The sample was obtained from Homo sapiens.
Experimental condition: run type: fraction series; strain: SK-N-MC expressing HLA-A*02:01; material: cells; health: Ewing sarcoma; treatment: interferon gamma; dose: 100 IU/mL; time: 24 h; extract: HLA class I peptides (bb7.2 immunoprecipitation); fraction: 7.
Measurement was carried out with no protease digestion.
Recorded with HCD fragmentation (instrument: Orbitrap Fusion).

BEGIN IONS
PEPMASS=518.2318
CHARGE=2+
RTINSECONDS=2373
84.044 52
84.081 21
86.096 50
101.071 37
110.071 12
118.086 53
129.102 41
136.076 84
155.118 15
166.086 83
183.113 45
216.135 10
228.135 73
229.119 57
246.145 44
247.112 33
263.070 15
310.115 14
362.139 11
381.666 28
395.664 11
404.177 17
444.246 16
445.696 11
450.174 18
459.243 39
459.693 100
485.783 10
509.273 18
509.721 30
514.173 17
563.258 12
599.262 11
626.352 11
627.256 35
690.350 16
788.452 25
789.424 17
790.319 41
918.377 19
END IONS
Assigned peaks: 118.09 y1, 246.15 y2, 514.17 b5, 627.26 b6, 790.32 b7, 395.66 b7(2+), 918.38 b8, 459.69 b8(2+), 228.14 y2-H2O, 229.12 y2-NH3, 450.17 b5-CH4SO, 563.26 b6-CH4SO, 599.26 a6, 509.72 prec-NH3(2+), 310.12 int. GHD, 84.04 imm Q-NH3, 86.10 imm L/I, 101.07 imm Q, 110.07 imm H, 136.08 imm Y
Likeliest peptide: GM[Oxidation]GHDIYQV (prob. 99%)
Elemental formula: C44H66N12O15S
Calculated mass: 1034.4491 Da
Precursor error: -0.1 ppm
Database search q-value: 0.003
Organism: Homo sapiens
Residues whose order the peaks leave open: G1-D5
Likely co-fragmented peptide: VM[Oxidation]DSKIVQV (2+), giving 247.11 b2, 362.14 b3, 690.35 b6, 788.45 y7, 789.42 b7